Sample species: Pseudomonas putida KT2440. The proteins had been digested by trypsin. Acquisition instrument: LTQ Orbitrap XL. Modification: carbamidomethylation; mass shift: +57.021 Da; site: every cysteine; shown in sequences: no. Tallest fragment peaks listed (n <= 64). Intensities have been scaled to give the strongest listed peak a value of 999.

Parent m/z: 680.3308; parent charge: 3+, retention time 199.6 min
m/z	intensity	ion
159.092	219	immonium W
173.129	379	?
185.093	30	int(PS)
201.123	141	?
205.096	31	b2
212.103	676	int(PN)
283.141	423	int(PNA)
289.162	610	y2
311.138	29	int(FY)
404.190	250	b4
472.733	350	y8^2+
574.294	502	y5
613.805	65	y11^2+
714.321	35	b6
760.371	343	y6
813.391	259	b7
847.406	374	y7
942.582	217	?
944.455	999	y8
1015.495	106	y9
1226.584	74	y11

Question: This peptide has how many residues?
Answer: A total of 18 residues.

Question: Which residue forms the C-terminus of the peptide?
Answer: R, arginine.

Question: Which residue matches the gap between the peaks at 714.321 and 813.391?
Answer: Difference 99.070, in line with valine (V) (residue mass 99.068).

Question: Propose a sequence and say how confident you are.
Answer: FGAQFYVPNAPSWGLDNR
Estimated probability: 99%
Alternative assignments: none close

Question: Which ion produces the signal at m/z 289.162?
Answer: The signal at m/z 289.162 is annotated y2: the last 2 residues (NR), charge 1+.

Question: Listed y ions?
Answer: y2, y5, y6, y7, y8, y9 and y11.